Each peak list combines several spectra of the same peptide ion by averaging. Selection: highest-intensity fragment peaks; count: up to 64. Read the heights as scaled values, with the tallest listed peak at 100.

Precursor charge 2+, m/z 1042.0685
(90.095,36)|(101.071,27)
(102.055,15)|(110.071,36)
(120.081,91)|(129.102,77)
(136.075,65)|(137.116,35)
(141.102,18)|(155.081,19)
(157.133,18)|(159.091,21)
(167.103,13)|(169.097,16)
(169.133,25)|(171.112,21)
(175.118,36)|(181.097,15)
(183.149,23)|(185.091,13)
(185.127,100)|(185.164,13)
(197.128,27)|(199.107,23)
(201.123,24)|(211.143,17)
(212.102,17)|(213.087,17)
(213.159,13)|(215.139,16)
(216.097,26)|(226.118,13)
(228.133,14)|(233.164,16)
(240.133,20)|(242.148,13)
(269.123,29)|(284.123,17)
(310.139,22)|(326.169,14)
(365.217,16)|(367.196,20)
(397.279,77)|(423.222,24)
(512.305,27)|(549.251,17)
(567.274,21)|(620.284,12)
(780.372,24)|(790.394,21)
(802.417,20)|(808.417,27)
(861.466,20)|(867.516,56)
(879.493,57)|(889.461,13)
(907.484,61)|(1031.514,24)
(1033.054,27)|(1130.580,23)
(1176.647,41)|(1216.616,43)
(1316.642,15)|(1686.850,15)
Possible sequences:
- R[Label:13C(6)15N(4)]AEAEALGVPPDLIEDVLR[Label:13C(6)15N(4)] - 90%
Modified residues: a heavy SILAC label on R1 and a heavy SILAC label on R19 | Calculated mass: 2082.1224 Da | Share of listed intensity explained: 37% | Bond coverage: 8 of 18 | Source protein: T-protein (tyrA, P07023) | Protein positions: 58-76 | Order not fixed by the main ion series: R1-E3, A4-E5, A6-G8, P10-D12, L13-E15, V17-L18
Fragment annotation:
(90.095,36) n/a|(101.071,27) n/a
(102.055,15) immonium E|(110.071,36) n/a
(120.081,91) n/a|(129.102,77) n/a
(136.075,65) n/a|(137.116,35) n/a
(141.102,18) n/a|(155.081,19) n/a
(157.133,18) n/a|(159.091,21) n/a
(167.103,13) n/a|(169.097,16) n/a
(169.133,25) n/a|(171.112,21) n/a
(175.118,36) n/a|(181.097,15) n/a
(183.149,23) n/a|(185.091,13) n/a
(185.127,100) y1+|(185.164,13) n/a
(197.128,27) n/a|(199.107,23) n/a
(201.123,24) n/a|(211.143,17) n/a
(212.102,17) n/a|(213.087,17) n/a
(213.159,13) n/a|(215.139,16) n/a
(216.097,26) n/a|(226.118,13) n/a
(228.133,14) n/a|(233.164,16) n/a
(240.133,20) n/a|(242.148,13) internal ALG
(269.123,29) n/a|(284.123,17) n/a
(310.139,22) internal PPD|(326.169,14) internal PDL
(365.217,16) n/a|(367.196,20) b3+
(397.279,77) y3+|(423.222,24) internal PPDL
(512.305,27) y4+|(549.251,17) n/a
(567.274,21) b5+|(620.284,12) n/a
(780.372,24) n/a|(790.394,21) n/a
(802.417,20) n/a|(808.417,27) b8+
(861.466,20) n/a|(867.516,56) y7+
(879.493,57) a9+|(889.461,13) n/a
(907.484,61) b9+|(1031.514,24) n/a
(1033.054,27) p-H2O++|(1130.580,23) n/a
(1176.647,41) y10+|(1216.616,43) b12+
(1316.642,15) n/a|(1686.850,15) b16+

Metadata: Source species: Escherichia coli. Fragmentation technique: HCD.